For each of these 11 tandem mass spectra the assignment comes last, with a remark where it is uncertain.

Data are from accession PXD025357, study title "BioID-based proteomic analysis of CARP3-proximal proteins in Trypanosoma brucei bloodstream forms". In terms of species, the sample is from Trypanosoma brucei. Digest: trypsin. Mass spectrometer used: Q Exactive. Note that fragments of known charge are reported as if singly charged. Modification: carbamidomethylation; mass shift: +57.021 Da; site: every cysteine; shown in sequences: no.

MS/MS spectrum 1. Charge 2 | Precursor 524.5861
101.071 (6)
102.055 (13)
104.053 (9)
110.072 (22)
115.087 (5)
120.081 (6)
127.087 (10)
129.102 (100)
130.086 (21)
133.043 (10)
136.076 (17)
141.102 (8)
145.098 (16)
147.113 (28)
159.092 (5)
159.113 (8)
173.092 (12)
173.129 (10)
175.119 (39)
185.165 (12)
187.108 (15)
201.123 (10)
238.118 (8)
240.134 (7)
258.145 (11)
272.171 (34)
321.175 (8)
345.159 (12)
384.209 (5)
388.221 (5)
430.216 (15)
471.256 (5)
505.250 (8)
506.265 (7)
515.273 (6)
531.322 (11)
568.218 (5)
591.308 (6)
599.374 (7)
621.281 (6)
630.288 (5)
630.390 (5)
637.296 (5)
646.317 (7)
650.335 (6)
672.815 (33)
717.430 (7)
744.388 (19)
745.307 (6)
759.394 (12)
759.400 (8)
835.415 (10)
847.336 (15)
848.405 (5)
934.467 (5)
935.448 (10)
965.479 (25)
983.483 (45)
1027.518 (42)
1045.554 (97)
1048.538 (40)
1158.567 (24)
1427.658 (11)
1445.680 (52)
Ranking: unassigned
Observed mass: 1047.158 Da

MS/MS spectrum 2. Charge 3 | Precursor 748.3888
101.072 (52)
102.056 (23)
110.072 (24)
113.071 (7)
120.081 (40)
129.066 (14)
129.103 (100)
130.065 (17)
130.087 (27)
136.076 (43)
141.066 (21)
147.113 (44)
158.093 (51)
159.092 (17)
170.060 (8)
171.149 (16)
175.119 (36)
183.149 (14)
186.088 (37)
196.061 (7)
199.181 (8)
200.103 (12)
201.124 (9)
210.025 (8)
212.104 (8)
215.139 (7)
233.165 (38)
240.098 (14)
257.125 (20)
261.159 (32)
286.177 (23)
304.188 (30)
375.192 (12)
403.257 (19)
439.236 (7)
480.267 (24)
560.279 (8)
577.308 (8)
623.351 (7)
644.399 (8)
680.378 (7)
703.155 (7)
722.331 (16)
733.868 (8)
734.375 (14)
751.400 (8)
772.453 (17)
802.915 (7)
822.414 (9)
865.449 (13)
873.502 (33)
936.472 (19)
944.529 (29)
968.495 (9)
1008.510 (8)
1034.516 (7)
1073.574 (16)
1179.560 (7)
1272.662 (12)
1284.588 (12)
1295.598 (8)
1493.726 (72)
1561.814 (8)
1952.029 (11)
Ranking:
* KGGFVIGVCMSHPLSLDNRR | 35%
* TSTPSGAANPLRNGPHPREGAR | 20%
The evidence is split between these peptides.
Observed mass: 2242.145 Da
Matched peaks under the best match: {"H immonium": 110.072, "b3-H2O++": 113.071, "F immonium": 120.081, "y1-NH3+": 158.093, "y1+": 175.119, "y4+": 560.279, "b14-NH3++": 733.868, "b14-NH3++ isotope": 734.375, "y7+": 873.502}

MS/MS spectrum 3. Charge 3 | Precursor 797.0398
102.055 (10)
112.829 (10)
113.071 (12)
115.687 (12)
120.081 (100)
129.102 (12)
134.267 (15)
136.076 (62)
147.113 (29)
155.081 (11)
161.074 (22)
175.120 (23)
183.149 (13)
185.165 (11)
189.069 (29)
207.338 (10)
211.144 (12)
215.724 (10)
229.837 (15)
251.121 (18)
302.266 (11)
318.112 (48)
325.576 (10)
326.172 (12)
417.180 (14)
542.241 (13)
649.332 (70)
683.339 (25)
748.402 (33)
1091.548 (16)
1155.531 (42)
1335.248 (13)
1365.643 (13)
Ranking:
* GMEVLFMTDPIDEYVM[Oxidation]QQVK | 90%
Explained intensity: 71%; Organism: Trypanosoma brucei; Observed mass: 2388.098 Da
Matched peaks: {"E immonium": 102.055, "F immonium": 120.081, "y1-H2O+": 129.102, "Y immonium": 136.076, "y1+": 147.113, "a2+": 161.074, "internal PI-CO": 183.149, "b2+": 189.069, "internal PI": 211.144, "b3+": 318.112, "internal DPI": 326.172, "b4+": 417.180, "y5+": 649.332, "y11++": 683.339, "y6+": 748.402, "y9+": 1155.531}

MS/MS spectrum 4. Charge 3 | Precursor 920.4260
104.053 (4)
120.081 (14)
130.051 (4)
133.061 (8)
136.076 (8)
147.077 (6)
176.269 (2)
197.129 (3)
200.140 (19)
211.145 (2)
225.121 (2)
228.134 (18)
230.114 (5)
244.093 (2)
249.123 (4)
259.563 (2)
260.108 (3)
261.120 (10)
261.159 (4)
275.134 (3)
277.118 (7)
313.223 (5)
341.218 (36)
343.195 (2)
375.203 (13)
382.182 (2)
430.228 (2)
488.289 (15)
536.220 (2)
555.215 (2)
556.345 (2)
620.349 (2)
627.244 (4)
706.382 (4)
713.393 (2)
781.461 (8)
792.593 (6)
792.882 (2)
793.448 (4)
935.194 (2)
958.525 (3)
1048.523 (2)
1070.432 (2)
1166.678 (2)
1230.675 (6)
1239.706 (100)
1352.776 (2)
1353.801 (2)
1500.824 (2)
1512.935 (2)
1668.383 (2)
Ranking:
* FEMQVQELTDIATQLNQSQYMNQ | 60%
Observed mass: 2758.256 Da
Matched peaks: {"M immonium": 104.053, "F immonium": 120.081, "y1-NH3+": 130.051, "Y immonium": 136.076, "y1+": 147.077, "y2-NH3+": 244.093, "a2+": 249.123, "y2+": 261.120, "b2+": 277.118, "b4+": 536.220}

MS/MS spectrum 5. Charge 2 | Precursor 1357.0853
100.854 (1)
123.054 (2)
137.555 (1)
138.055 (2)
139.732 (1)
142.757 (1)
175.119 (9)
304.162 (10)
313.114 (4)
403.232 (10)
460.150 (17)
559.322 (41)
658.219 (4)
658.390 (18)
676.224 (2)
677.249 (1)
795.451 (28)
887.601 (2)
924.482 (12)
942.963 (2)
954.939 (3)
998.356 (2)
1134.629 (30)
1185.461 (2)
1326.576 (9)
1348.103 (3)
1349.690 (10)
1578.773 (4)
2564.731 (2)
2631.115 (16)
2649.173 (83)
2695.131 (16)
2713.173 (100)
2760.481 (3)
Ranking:
* [Gln->pyro-Glu]-QSNM[Oxidation]SEESGGEGGDTNPLEHVGVVER | 99%
Explained intensity: 65%; Organism: Trypanosoma brucei; Observed mass: 2712.156 Da
Matched peaks: {"y1+": 175.119, "y2+": 304.162, "b3+": 313.114, "y3+": 403.232, "b4+": 460.150, "y5+": 559.322, "b6-H2O+": 658.219, "y6+": 658.390, "b6+": 676.224, "y7+": 795.451, "y8+": 924.482, "y10+": 1134.629, "prec-H2O++": 1348.103, "y15+": 1578.773, "prec+": 2713.173}

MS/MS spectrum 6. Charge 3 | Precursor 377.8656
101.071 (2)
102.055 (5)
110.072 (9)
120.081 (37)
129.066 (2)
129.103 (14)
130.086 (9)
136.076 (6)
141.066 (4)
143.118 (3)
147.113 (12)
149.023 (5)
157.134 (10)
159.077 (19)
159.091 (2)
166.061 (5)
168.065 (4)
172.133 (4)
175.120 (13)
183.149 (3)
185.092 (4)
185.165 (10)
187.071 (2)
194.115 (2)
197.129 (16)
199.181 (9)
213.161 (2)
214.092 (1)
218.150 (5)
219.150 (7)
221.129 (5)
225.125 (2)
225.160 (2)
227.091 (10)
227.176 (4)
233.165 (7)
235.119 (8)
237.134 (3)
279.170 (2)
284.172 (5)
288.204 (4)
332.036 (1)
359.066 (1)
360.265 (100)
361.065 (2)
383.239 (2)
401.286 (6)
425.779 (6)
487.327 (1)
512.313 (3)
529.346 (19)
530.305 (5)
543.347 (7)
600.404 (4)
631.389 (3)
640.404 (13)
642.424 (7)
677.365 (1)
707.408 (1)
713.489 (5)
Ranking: unassigned
Observed mass: 1130.575 Da

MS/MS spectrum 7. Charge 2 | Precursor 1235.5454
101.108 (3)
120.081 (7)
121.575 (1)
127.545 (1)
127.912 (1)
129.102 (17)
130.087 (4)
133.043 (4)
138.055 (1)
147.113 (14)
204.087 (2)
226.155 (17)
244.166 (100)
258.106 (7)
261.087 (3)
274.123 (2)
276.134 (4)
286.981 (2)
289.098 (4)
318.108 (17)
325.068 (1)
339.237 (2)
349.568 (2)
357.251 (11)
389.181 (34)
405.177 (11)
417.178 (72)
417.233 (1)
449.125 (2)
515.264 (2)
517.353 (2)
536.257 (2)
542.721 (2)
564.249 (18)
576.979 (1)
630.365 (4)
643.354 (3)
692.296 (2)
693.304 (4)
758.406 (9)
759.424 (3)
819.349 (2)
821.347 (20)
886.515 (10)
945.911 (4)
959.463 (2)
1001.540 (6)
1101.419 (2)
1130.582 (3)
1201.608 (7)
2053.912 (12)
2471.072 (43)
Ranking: no confident match
Observed mass: 2469.076 Da

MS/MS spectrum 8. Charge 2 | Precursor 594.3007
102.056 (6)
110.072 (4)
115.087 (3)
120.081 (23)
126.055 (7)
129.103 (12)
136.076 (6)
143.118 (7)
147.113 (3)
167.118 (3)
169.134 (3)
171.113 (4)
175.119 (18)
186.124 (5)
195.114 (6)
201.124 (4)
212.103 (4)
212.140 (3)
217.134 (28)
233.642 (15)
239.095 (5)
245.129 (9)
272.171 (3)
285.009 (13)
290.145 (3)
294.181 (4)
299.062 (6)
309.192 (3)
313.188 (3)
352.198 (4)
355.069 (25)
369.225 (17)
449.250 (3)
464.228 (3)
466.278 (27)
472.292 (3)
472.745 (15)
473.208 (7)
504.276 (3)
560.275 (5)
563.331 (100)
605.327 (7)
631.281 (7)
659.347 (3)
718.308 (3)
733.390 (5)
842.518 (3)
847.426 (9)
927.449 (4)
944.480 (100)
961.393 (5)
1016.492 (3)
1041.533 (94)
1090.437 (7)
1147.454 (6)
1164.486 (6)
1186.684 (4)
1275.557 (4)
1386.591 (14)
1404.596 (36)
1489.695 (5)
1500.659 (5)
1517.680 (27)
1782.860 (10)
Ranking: unidentified
Observed mass: 1186.587 Da

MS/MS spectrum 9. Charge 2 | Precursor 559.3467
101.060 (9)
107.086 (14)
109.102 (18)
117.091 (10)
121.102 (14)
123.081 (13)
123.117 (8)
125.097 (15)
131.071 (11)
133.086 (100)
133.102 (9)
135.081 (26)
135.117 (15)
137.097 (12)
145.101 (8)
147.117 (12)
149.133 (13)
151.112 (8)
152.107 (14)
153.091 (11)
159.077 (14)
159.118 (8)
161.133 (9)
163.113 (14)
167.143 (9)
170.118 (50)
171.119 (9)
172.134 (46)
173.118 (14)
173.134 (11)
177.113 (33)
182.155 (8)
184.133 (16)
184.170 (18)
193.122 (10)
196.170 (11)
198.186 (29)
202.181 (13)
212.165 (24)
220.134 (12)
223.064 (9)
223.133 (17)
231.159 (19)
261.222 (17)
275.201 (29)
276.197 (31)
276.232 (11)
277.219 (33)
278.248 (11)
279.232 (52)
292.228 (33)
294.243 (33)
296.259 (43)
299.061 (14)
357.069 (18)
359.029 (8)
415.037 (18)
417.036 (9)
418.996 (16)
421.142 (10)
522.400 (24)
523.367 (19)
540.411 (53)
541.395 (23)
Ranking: unassigned
Observed mass: 1116.679 Da

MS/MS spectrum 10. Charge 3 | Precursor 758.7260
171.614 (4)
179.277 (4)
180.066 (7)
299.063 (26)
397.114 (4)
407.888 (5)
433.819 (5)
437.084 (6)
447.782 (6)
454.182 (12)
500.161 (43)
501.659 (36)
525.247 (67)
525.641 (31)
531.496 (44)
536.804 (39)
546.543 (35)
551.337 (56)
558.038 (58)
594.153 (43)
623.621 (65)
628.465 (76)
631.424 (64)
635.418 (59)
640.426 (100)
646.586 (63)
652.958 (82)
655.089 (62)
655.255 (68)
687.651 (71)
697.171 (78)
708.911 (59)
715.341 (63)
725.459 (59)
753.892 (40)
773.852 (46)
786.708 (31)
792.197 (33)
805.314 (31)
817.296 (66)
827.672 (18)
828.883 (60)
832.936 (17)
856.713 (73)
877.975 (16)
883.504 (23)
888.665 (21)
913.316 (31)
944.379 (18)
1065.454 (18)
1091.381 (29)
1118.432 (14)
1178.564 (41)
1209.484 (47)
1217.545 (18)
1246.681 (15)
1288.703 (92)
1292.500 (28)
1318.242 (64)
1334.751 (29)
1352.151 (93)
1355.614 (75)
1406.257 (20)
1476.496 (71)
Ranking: unidentified
Observed mass: 2273.156 Da

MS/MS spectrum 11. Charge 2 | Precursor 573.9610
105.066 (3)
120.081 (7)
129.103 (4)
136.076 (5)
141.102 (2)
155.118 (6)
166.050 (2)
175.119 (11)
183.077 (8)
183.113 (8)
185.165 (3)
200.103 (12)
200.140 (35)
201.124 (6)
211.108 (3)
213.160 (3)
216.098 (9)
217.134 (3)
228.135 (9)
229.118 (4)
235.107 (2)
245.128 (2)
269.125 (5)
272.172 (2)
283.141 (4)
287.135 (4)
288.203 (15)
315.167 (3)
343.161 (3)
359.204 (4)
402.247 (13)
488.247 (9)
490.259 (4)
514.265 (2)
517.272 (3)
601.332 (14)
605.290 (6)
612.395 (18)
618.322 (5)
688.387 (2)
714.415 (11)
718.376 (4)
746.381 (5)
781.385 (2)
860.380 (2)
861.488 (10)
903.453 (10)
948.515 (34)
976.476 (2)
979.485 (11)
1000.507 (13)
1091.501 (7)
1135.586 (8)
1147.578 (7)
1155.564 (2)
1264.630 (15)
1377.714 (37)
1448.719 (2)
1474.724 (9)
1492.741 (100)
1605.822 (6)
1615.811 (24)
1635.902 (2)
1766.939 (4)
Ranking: none found
Observed mass: 1145.907 Da